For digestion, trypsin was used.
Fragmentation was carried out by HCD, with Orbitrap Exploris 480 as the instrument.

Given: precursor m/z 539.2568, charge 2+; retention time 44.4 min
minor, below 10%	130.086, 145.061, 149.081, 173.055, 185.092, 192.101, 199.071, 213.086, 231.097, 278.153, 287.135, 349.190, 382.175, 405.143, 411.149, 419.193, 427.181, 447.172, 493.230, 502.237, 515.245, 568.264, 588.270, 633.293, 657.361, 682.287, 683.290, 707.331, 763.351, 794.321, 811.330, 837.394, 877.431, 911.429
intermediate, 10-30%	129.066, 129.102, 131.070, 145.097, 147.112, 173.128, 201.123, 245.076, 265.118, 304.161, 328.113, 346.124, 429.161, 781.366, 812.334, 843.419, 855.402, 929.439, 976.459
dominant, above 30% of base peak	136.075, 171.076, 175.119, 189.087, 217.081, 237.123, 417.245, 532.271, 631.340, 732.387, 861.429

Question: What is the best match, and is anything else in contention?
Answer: TDETVDLER
Probability: 0.99

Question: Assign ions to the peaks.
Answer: 173.128: internal TV-CO; 175.119: y1; 189.087: a2; 199.071: b2-H2O; 201.123: internal TV; 213.086: internal ET-H2O; 217.081: b2; 231.097: internal ET; 245.076: internal DE; 287.135: y2-NH3; 304.161: y2; 328.113: b3-H2O; 346.124: b3; 417.245: y3; 429.161: b4-H2O; 447.172: b4; 515.245: y4-NH3; 532.271: y4; 631.340: y5; 732.387: y6; 843.419: y7-H2O; 861.429: y7; 976.459: y8